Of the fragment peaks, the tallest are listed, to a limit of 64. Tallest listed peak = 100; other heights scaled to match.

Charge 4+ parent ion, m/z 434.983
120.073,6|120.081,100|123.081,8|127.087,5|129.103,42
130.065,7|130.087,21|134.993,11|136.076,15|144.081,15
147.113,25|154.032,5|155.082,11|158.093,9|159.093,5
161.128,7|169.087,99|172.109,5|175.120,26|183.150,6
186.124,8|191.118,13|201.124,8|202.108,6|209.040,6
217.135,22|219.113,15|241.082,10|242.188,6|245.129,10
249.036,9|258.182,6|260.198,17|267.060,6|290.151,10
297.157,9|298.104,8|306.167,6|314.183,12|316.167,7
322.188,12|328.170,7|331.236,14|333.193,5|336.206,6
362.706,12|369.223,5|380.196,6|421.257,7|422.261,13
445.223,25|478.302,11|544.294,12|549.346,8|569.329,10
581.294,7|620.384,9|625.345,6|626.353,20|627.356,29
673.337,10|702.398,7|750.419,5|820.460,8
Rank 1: KGQMVEPFAEAAFALK
Posterior probability: 99%
Chemical formula: C80H125N19O22S
Theoretical neutral mass: 1735.8967 Da
Bond coverage: 12 of 15
Residues whose order the peaks leave open: K1-G2, P7-F8, A9-E10
Marked peaks: 120.081 -> Imm-F, 129.103 -> y1-H2O+, 130.087 -> y1-NH3+, 147.113 -> y1+, 186.124 -> b2+, 242.188 -> y2-H2O+, 260.198 -> y2+, 290.151 -> internal AAF, 297.157 -> b3-NH3+, 314.183 -> b3+, 316.167 -> internal PFA, 328.170 -> b6-H2O++, 331.236 -> y3+, 445.223 -> b4+, 478.302 -> y4+, 544.294 -> b5+, 549.346 -> y5+, 620.384 -> y6+, 673.337 -> b6+, 820.460 -> y8+

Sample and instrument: Species listed for the study: Candidatus Kuenenia stuttgartensis and Candidatus Brocadia sapporoensis. The study characterises the surface-layer protein glycosylation of anammox bacteria, mainly Ca. Kuenenia stuttgartiensis, using a new untargeted glycoproteomics approach that bins glycan masses from high-resolution shotgun proteomics data. Enrichment culture biomass and a gel-isolated putative surface-layer protein of Ca. Brocadia sapporoensis were analysed. Recorded for this sample: material: enrichment culture biomass. Cleavage enzyme: trypsin. How were the spectra acquired? On Q Exactive, using HCD.